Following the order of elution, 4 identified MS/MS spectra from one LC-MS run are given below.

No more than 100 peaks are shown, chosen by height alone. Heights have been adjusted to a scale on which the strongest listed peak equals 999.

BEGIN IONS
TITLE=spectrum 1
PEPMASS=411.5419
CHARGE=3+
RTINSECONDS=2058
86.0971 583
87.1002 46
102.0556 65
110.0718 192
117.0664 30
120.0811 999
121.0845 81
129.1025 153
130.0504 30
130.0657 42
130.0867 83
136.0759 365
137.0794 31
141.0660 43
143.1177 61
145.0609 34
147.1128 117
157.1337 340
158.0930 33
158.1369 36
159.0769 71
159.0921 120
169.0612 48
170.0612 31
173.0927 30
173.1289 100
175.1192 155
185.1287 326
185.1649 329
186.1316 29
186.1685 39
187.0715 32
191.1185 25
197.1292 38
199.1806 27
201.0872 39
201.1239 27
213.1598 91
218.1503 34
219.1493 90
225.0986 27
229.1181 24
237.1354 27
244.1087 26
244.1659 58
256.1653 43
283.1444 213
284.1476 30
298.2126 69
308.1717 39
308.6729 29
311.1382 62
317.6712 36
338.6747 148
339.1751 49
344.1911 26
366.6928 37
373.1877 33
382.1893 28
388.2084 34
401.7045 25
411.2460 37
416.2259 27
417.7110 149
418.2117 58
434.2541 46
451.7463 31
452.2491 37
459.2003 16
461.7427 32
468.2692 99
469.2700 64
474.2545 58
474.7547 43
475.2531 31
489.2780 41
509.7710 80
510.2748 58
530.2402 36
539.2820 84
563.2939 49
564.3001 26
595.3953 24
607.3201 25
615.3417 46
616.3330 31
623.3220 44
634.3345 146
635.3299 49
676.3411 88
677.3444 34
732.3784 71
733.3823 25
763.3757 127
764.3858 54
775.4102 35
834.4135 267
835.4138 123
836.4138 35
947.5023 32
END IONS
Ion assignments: Imm-H at 110.0718 | Imm-F at 120.0811 | Imm-F+i at 121.0845 | y1-18 at 129.1025 | y1-17 at 130.0867 | Imm-Y at 136.0759 | Imm-Y+i at 137.0794 | y1 at 147.1128 | y2-17 at 201.1239 | y2 at 218.1503 | a2 at 283.1444 | a2+i at 284.1476 | b2 at 311.1382 | y6^2 at 338.6747 | y6^2+i at 339.1751 | y7^2 at 388.2084 | y4 at 452.2491 | int. HSYA at 459.2003 | y8^2 at 461.7427 | y5 at 539.2820 | y6 at 676.3411 | y6+i at 677.3444 | y7 at 775.4102
Putative peptide: FYFVHSYAAK
Certainty: 99%
Mods: none
Precursor mass error: +1.0 ppm
Matched intensity: 35%
Backbone bonds with an ion: 7 of 9
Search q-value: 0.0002
Protein match: Imidazole glycerol phosphate synthase subunit HisH (hisH, Q0RFU9)
Order not shown by the fragments: F1-Y2, Y7-A8
Likely interfering peptide: VLALAEAEKMR, 3+, precursor 410.90. Ions: y1 at 175.1192 | b2 at 213.1598 | y3 at 434.2541 | y4 at 563.2939 | y5 at 634.3345 | y6 at 763.3757 | y7 at 834.4135 | y8 at 947.5023

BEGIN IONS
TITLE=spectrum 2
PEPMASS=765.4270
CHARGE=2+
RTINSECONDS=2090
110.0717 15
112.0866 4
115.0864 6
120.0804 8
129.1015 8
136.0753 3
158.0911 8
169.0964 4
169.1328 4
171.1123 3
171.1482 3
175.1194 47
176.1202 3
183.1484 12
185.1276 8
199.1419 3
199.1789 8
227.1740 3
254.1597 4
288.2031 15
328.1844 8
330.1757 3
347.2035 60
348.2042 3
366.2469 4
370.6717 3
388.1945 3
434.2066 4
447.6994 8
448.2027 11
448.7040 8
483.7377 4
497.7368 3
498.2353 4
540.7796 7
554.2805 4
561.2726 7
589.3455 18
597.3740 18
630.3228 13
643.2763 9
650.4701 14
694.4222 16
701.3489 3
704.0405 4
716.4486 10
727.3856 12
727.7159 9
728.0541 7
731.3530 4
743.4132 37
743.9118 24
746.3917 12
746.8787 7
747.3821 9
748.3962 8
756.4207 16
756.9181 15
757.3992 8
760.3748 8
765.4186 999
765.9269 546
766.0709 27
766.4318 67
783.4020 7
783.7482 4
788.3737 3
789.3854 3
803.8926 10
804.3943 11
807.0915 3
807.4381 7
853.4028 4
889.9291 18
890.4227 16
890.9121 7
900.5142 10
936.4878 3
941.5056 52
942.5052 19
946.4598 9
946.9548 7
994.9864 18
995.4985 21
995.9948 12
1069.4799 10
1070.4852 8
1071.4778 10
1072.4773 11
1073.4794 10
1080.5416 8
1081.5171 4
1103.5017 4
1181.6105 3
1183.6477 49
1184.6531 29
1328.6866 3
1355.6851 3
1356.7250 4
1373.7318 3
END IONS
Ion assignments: Imm-R-17 at 112.0866 | Imm-F at 120.0804 | y1-17 at 158.0911 | y1 at 175.1194 | b2 at 185.1276 | y3-17 at 330.1757 | y3 at 347.2035 | y3+i at 348.2042 | b5 at 589.3455 | y6 at 630.3228 | p-18^2 at 756.4207 | p-18^2+i at 756.9181 | y9 at 941.5056 | y9+i at 942.5052 | b11 at 1183.6477 | b11+i at 1184.6531 | y12-17 at 1328.6866
Putative peptide: IAFTRPLTPADTAR
Certainty: 90%
Mods: none
Precursor mass error: +2.1 ppm
Matched intensity: 14%
Backbone bonds with an ion: 5 of 13
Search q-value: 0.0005
Protein match: N-acetyltransferase domain-containing protein (FRAAL3741, Q0RJC8)
Order not shown by the fragments: I1-A2, F3-R5, P6-T8, P9-D11, T12-A13

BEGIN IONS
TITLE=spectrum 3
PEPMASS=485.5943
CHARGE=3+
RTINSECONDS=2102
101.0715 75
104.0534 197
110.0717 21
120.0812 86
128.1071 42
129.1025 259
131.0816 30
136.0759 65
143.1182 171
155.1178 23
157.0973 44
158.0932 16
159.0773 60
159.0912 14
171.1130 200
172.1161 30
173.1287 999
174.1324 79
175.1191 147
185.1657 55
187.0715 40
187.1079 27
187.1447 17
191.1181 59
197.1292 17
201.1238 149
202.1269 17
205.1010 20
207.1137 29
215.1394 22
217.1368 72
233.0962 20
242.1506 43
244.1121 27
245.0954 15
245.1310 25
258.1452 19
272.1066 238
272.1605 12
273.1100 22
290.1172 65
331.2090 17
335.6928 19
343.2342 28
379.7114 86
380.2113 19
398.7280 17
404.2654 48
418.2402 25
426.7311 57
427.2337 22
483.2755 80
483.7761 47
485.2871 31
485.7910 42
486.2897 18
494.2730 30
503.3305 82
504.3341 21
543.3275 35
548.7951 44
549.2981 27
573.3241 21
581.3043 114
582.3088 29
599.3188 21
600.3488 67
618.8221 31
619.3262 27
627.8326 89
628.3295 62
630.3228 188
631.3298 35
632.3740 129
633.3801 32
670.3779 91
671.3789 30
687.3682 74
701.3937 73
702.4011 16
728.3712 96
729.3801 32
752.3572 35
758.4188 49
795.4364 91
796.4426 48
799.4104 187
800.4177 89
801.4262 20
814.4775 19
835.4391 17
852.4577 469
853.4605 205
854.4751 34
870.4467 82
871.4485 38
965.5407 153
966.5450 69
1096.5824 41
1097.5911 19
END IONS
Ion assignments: Imm-M at 104.0534 | int. VG-28 at 129.1025 | int. GT-28 at 131.0816 | Imm-Y at 136.0759 | int. VG at 157.0973 | y1-17 at 158.0932 | int. GT at 159.0773 | a2 at 173.1287 | a2+i at 174.1324 | y1 at 175.1191 | b2 at 201.1238 | b2+i at 202.1269 | int. TM-28 at 205.1010 | int. ML-28 at 217.1368 | int. TM at 233.0962 | int. ML at 245.1310 | b3 at 258.1452 | int. GTM-18 at 272.1066 | int. GTM-18+i at 273.1100 | int. GTM at 290.1172 | y3 at 404.2654 | y7^2 at 426.7311 | y7^2+i at 427.2337 | y8^2 at 483.2755 | y8^2+i at 483.7761 | y4 at 503.3305 | y4+i at 504.3341 | y9^2 at 548.7951 | y9^2+i at 549.2981 | y10^2 at 599.3188 | y11-18^2 at 618.8221 | y11-18^2+i at 619.3262 | y11^2 at 627.8326 | y11^2+i at 628.3295 | y5 at 632.3740 | y5+i at 633.3801 | y6 at 795.4364 | y6+i at 796.4426 | y7-17 at 835.4391 | y7 at 852.4577 | y7+i at 853.4605 | y8 at 965.5407 | y8+i at 966.5450 | y9 at 1096.5824 | y9+i at 1097.5911
Putative peptide: TVGTMLGYEVTKR
Certainty: 99%
Mods: none
Precursor mass error: +0.8 ppm
Matched intensity: 61%
Backbone bonds with an ion: 10 of 12
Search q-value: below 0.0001
Protein match: Glutamate synthase, large subunit (gltB, Q0RFY3)
Order not shown by the fragments: T1-V2, T11-K12
Likely interfering peptide: VAAFSYGVR, 2+, precursor 485.26. Ions: b2 at 171.1130 | b3 at 242.1506 | y3 at 331.2090 | y4 at 494.2730 | y5 at 581.3043 | y6 at 728.3712 | y7 at 799.4104 | y8 at 870.4467

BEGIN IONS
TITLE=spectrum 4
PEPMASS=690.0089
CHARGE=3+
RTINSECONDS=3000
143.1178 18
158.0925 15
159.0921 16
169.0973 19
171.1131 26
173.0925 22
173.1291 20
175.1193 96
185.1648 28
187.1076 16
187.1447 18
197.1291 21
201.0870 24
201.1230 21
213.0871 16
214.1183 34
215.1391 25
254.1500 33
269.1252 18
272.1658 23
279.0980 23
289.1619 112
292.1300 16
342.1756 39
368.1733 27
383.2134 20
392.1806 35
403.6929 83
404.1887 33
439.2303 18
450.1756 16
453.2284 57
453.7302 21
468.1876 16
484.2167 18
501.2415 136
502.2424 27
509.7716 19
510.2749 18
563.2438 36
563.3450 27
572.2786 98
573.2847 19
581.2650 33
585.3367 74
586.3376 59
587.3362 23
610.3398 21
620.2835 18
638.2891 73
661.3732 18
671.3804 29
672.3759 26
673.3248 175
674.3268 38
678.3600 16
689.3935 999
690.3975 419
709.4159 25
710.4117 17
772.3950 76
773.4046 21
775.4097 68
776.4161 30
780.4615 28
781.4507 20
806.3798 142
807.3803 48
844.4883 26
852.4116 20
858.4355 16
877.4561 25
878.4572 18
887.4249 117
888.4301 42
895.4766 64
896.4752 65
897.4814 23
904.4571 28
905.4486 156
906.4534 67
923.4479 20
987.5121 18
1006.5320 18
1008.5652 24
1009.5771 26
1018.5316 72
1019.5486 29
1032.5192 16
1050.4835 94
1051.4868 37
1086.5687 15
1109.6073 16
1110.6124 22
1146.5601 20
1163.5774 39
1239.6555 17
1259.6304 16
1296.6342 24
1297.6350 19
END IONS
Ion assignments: int. IG-28 at 143.1178 | y1-17 at 158.0925 | int. PA at 169.0973 | int. IG at 171.1131 | int. TA at 173.0925 | int. SI-28 at 173.1291 | y1 at 175.1193 | int. SI at 201.1230 | int. PD at 213.0871 | int. YD at 279.0980 | y3 at 289.1619 | b8^2 at 368.1733 | int. LYD at 392.1806 | b9^2 at 403.6929 | y4 at 404.1887 | b5-18 at 450.1756 | b10^2 at 453.2284 | b10^2+i at 453.7302 | b5 at 468.1876 | y5-17 at 484.2167 | y5 at 501.2415 | y5+i at 502.2424 | b11^2 at 509.7716 | b11^2+i at 510.2749 | y6 at 572.2786 | y6+i at 573.2847 | b6 at 581.2650 | b7-18 at 620.2835 | b7 at 638.2891 | y7 at 673.3248 | y7+i at 674.3268 | y8 at 772.3950 | y8+i at 773.4046 | b9 at 806.3798 | b9+i at 807.3803 | a10 at 877.4561 | a10+i at 878.4572 | y9 at 887.4249 | y9+i at 888.4301 | b10 at 905.4486 | b10+i at 906.4534 | b11 at 1018.5316 | y10 at 1050.4835 | y10+i at 1051.4868 | y11 at 1163.5774 | b13 at 1296.6342 | b13+i at 1297.6350
Putative peptide: HGDASIGPAVLYDVTAPDGGR
Certainty: 99%
Mods: none
Precursor mass error: +1.3 ppm
Matched intensity: 46%
Backbone bonds with an ion: 15 of 20
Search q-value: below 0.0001
Protein match: Adenosylcobinamide kinase (cobU, Q0RFG5)
Order not shown by the fragments: H1-S5

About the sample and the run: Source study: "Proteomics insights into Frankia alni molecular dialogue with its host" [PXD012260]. The sample was prepared from Frankia alni ACN14a. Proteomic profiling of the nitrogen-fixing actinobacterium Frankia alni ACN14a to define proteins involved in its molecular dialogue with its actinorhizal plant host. The sample: strain: ACN14a. The protease here was trypsin. MS/MS acquired on Q Exactive.